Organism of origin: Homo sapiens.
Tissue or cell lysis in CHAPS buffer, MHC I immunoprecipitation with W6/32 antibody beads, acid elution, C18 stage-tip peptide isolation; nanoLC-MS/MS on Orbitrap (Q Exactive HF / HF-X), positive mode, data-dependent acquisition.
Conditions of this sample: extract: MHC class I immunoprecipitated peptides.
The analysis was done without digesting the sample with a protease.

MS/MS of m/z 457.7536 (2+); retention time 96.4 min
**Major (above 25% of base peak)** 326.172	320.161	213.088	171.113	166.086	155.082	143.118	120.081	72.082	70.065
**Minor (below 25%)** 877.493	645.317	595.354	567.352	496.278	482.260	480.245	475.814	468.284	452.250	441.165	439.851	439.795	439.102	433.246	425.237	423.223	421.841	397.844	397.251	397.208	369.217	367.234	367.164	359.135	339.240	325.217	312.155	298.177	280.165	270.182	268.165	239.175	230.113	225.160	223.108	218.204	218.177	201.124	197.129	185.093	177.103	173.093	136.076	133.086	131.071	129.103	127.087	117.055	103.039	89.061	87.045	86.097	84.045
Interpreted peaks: 166.086: y1; 223.108: y2; 320.161: y3; 433.246: y4; 171.113: b2; 270.182: b3; 367.234: b4; 482.260: b5; 143.118: a2; 339.240: a4; 127.087: internal PG-CO; 155.082: internal PG; 185.093: internal PD-CO; 197.129: internal VP; 213.088: internal PD; 268.165: internal IPG; 312.155: internal VPD; 326.172: internal PDI; 423.223: internal PDIP; 425.237: internal VPDI; 480.245: internal PDIPG; 70.065: imm. P; 72.082: imm. V; 86.097: imm. L/I; 120.081: imm. F
Ranking:
- AVVPDIPGF 0.99
Mods: none
Calculated monoisotopic mass: 913.4909 Da
Precursor mass error: +1.9 ppm
Explained intensity: 81%
Bonds covered: 7 of 8
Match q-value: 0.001
Source protein: HMG domain-containing protein 3 (HMGXB3, Q12766)
Organism: Homo sapiens